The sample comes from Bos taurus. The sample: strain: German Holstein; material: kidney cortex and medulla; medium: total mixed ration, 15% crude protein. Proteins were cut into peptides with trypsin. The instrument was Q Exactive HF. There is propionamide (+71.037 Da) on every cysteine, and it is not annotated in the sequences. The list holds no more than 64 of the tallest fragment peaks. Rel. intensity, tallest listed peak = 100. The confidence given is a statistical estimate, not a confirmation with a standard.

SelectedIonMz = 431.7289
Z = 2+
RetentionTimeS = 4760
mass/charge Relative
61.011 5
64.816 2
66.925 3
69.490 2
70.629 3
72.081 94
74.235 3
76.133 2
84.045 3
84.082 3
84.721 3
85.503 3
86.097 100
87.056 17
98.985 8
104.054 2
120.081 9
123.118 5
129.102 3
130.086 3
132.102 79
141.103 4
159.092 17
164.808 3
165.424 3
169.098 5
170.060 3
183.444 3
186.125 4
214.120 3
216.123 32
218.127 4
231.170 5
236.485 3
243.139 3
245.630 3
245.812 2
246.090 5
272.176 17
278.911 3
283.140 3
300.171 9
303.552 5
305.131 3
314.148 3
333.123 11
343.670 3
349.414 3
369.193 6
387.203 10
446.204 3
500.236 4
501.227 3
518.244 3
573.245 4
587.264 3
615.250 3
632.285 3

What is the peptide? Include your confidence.
WLSMNVL [probable]

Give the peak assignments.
{"86.097": "imm L/I", "72.081": "imm V", "132.102": "y1+", "159.092": "imm W", "272.176": "a2+", "87.056": "imm N", "333.123": "internal SMN", "387.203": "b3+", "300.171": "b2+", "369.193": "b3-H2O+", "246.090": "internal MN", "231.170": "y2+", "186.125": "internal NV-CO", "500.236": "b4-H2O+", "446.204": "internal LSMN", "518.244": "b4+", "214.120": "internal NV", "632.285": "b5+", "104.054": "imm M"}

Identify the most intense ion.
The ion imm L/I accounts for m/z 86.097: the immonium ion of leucine or isoleucine.

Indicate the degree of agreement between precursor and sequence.
We calculate m/z 431.7282, so the error is +1.6 ppm.